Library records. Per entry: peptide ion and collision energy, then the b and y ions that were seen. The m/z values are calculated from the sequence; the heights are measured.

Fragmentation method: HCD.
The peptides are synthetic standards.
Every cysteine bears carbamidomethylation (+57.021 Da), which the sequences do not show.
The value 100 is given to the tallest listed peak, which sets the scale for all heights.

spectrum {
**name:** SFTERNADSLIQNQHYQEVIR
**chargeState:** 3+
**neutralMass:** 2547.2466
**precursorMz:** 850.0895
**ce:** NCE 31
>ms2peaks
(807.4359; 100)[y6] (1121.5222; 86)[b10] (944.4948; 76)[y7]
(921.4061; 60)[b8] (1008.4381; 56)[b9] (1234.6062; 50)[b11]
(644.3726; 45)[y5] (1186.5963; 43)[y9] (175.1190; 42)[y1]
(1314.6549; 35)[y10] (1072.5535; 28)[y8] (472.7511; 27)[y7²⁺]
(1187.5747; 24)[b20²⁺] (387.2714; 18)[y3] (516.3140; 17)[y4]
(1362.6648; 15)[b12] (1081.4985; 14)[b18²⁺] (1604.7664; 14)[b14]
(871.4163; 12)[b15²⁺] (288.2030; 11)[y2] (593.8018; 11)[y9²⁺]
(814.4312; 11)[y13²⁺] (1476.7078; 11)[b13] (235.1077; 10)[b2]
(504.7227; 10)[b9²⁺] (657.8311; 10)[y10²⁺] (714.3731; 9)[y11²⁺]
(806.3792; 8)[b7] (952.9479; 8)[b16²⁺] (561.2647; 7)[b10²⁺]
(802.8868; 7)[b14²⁺] (1427.7390; 7)[y11] (461.2067; 6)[b8²⁺]
(621.2991; 6)[b5] (1131.0327; 6)[b19²⁺] (617.8068; 4)[b11²⁺]
(681.8361; 4)[b12²⁺] (735.3420; 4)[b6] (1016.9772; 4)[b17²⁺]
(738.8575; 3)[b13²⁺] (770.9152; 3)[y12²⁺] (964.4847; 3)[y16²⁺]
(1157.5803; 3)[y19²⁺] (336.1554; 2)[b3] (536.7803; 2)[y8²⁺]
}

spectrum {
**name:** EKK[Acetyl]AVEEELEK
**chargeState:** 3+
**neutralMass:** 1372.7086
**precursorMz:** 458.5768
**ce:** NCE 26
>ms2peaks
(776.3672; 100)[y6] (647.3246; 88)[y5] (518.2820; 41)[y4]
(389.2395; 29)[y3] (276.1554; 26)[y2] (147.1128; 22)[y1]
(258.1448; 18)[b2] (499.2875; 15)[b4] (875.4357; 7)[y7]
(598.3559; 6)[b5] (622.8403; 5)[y10²⁺] (428.2504; 4)[b3]
(438.2215; 4)[y7²⁺] (299.6816; 3)[b5²⁺] (364.2029; 3)[b6²⁺]
(250.1474; 2)[b4²⁺] (727.3985; 2)[b6] (388.6873; 1)[y6²⁺]
(558.7928; 1)[y9²⁺]
}

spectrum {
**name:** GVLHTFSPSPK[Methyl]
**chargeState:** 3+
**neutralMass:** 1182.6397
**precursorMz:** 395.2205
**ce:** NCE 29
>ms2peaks
(442.2660; 100)[y4] (258.1812; 75)[y2] (777.4141; 75)[y7]
(345.2133; 46)[y3] (221.6366; 45)[y4²⁺] (457.7402; 31)[y8²⁺]
(529.2980; 29)[y5] (157.0972; 28)[b2] (676.3665; 21)[y6]
(161.1284; 15)[y1] (655.3562; 10)[b6] (514.2822; 9)[y9²⁺]
(508.2878; 8)[b5] (742.3882; 7)[b7] (407.2401; 6)[b4]
(265.1526; 2)[y5²⁺]
}

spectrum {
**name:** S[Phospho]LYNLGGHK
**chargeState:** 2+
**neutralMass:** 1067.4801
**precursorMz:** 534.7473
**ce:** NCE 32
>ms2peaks
(625.3416; 100)[y6] (788.4050; 86)[y7] (398.2146; 43)[y4]
(511.2987; 38)[y5] (394.7061; 25)[y7²⁺] (147.1128; 13)[y1]
(284.1717; 13)[y2] (901.4890; 10)[y8] (341.1932; 9)[y3]
(451.2481; 9)[y8²⁺] (281.0897; 6)[b2] (444.1530; 5)[b3]
}

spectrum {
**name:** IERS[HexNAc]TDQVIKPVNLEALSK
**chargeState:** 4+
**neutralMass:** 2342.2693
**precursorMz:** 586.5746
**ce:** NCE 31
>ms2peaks
(970.5568; 100)[y9] (234.1448; 25)[y2] (485.7820; 24)[y9²⁺]
(549.8295; 22)[y10²⁺] (1098.6517; 19)[y10] (147.1128; 15)[y1]
(418.2660; 14)[y4] (719.9351; 14)[y13²⁺] (774.4356; 12)[y7]
(547.3086; 10)[y5] (777.4485; 9)[y14²⁺] (660.3926; 8)[y6]
(873.5040; 8)[y8] (347.2289; 7)[y3] (606.3715; 7)[y11²⁺]
(1211.7358; 4)[y11] (243.1339; 3)[b2] (518.6348; 3)[y14³⁺]
(687.3672; 3)[b10²⁺]
}

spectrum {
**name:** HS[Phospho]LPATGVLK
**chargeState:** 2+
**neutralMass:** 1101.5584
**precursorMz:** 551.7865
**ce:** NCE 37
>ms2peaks
(147.1128; 100)[y1] (685.4243; 77)[y7] (260.1969; 73)[y2]
(305.0645; 48)[b2] (416.2867; 22)[y4] (517.3344; 21)[y5]
(744.3076; 21)[b7] (418.1486; 20)[b3] (798.5084; 20)[y8]
(843.3760; 13)[b8] (586.2385; 8)[b5] (359.2653; 7)[y3]
(588.3715; 7)[y6] (344.1467; 4)[b6²⁺] (293.6229; 2)[b5²⁺]
(372.6574; 2)[b7²⁺] (965.5067; 2)[y9]
}

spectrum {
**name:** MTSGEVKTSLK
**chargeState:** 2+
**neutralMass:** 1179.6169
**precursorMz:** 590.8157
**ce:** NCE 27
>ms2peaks
(948.5360; 100)[y9] (474.7717; 91)[y9²⁺] (525.2955; 90)[y10²⁺]
(233.0954; 59)[b2] (1049.5837; 31)[y10] (861.5040; 27)[y8]
(675.4399; 23)[y6] (147.1128; 22)[y1] (576.3715; 19)[y5]
(448.2766; 15)[y4] (431.2556; 8)[y8²⁺] (506.1915; 8)[b5]
(804.4825; 8)[y7] (1034.5187; 8)[b10] (347.2289; 6)[y3]
(605.2599; 6)[b6] (260.1969; 5)[y2] (921.4346; 4)[b9]
(834.4026; 3)[b8] (320.1275; 2)[b3] (377.1489; 2)[b4]
(733.3549; 2)[b7]
}